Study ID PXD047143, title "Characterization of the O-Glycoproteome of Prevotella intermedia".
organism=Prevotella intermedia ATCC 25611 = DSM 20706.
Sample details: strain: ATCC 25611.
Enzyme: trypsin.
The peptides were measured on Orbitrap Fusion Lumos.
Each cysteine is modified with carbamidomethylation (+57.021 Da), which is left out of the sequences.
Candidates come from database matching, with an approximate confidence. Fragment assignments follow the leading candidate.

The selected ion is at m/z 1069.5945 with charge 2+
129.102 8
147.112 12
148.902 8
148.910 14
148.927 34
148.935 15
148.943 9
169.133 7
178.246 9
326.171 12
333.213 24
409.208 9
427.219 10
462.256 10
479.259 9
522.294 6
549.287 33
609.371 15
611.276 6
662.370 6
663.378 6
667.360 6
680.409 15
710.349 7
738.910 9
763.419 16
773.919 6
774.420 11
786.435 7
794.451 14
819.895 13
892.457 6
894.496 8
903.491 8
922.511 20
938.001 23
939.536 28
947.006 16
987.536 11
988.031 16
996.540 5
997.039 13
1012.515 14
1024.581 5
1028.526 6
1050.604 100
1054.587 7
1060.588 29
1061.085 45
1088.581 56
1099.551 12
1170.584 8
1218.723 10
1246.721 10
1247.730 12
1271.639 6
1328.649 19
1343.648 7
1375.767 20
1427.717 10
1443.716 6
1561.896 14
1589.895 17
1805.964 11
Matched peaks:
129.102 y1-H2O+
147.112 y1+
326.171 int(PVE)
333.213 y3+
427.219 int(PVET)
462.256 y4+
479.259 b4-NH3+
549.287 y5+
609.371 b5+
662.370 y6+
663.378 b6-NH3+
680.409 b6+
738.910 b13++
763.419 y7+
794.451 b7+
892.457 y8+
903.491 b16++
922.511 b8+
938.001 b17-H2O++
947.006 b17++
987.536 b18-H2O++
988.031 b18-NH3++
996.540 b18++
1050.604 b9+
1060.588 p-H2O++
1061.085 p-NH3++
1088.581 y10+
1218.723 a11+
1246.721 b11+
1247.730 b11+ iso1
1375.767 b12+
1561.896 a14+
1589.895 b14+
1805.964 b16+
Candidate sequences: {"[Delta:H(2)C(2)]-LREALANQKPVETISESVK": "80%", "other": "20%"}
Precursor neutral mass: 2137.174 Da